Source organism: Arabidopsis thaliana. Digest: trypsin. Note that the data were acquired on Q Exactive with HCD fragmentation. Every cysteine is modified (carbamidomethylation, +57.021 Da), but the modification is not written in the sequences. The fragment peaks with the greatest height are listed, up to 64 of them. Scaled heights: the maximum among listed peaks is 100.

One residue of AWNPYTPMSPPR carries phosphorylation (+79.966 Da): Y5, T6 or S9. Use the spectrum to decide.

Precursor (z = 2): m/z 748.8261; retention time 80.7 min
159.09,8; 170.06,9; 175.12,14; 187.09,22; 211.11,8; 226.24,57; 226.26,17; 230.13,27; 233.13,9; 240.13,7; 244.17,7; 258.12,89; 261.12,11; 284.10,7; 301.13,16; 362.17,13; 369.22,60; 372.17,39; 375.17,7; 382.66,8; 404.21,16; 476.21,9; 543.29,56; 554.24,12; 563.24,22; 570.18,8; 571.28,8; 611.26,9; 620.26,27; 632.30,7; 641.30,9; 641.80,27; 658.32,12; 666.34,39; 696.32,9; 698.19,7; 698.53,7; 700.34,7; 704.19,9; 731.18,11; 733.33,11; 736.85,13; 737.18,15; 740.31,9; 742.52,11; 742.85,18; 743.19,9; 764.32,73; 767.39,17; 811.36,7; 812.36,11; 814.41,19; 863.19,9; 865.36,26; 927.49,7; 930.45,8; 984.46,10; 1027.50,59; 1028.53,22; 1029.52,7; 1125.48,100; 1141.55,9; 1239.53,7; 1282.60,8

Site: S9. Peptide: AWNPYTPMS(+79.97)PPR. The fragment evidence, y6++ at 382.66, b6 at 733.33 and y6 at 764.32, agrees with S9 but not with T6. S9 accounts for b6 at 733.33, y6 at 764.32 and y7 at 865.36, which Y5 cannot do.

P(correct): 0.99
Fragment matches: W immonium (159.09); y1 (175.12); a2 (230.13); internal-PY-CO (233.13); b2 (258.12); internal-PY (261.12); internal-WN (301.13); internal-PYT (362.17); y3 (369.22); b3 (372.17); internal-NPY (375.17); y6++ (382.66); internal-NPYT (476.21); y9-H2O++ (554.24); y9++ (563.24); y10-H3PO4++ (571.28); y10-H2O++ (611.26); y10++ (620.26); y6-H3PO4 (666.34); b6 (733.33); precursor-NH3++ (740.31); y6 (764.32); y7-H3PO4 (767.39); y7 (865.36); y8-H3PO4 (930.45); y9-H3PO4 (1027.50); y9 (1125.48); y10-H3PO4 (1141.55); y10 (1239.53)